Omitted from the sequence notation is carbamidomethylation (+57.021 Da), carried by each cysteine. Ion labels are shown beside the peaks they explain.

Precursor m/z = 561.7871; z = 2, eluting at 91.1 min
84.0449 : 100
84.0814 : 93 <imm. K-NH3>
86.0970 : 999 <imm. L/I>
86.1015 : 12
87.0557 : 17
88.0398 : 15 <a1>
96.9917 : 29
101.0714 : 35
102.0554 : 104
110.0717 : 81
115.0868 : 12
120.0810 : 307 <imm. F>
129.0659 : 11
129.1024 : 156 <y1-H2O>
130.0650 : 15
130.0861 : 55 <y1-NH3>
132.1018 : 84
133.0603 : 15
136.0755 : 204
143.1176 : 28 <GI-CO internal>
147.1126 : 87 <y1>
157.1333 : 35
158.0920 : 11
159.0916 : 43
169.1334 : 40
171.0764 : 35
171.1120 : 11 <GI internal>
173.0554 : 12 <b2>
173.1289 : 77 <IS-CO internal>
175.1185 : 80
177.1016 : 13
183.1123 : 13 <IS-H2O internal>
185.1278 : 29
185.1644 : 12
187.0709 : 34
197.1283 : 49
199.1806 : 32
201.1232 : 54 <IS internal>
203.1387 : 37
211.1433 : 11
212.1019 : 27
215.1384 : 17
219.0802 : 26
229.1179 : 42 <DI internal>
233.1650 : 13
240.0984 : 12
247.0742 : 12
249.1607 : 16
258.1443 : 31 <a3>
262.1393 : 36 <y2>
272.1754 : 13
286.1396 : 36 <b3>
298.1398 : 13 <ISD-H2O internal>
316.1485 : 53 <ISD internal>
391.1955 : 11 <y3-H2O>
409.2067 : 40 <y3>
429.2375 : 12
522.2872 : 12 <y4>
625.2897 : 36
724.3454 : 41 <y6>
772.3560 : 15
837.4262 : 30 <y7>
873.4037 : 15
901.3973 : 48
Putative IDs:
  DGIISDIFDK (99%)
Modifications: none
Calculated monoisotopic mass: 1121.5605 Da
Precursor mass error: -0.7 ppm
Explained intensity: 61%
Source protein: Interferon-induced, double-stranded RNA-activated protein kinase (EIF2AK2, P19525)
Residues: 500-509
Taxon: Homo sapiens
Neutral mass: 1121.560 Da
Residues the ladder does not order: D1-G2, S5-D6

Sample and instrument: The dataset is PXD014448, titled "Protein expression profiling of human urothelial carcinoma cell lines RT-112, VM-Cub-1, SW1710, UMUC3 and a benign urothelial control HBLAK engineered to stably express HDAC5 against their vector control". The material is from Homo sapiens. Conditions of this sample: strain: RT-112; material: cultured cells; genotype: empty vector control; health: urothelial carcinoma; medium: DMEM GlutaMAX with 10% fetal calf serum. The proteins underwent trypsin digestion. Instrument used: Q Exactive. Fragmentation used: HCD.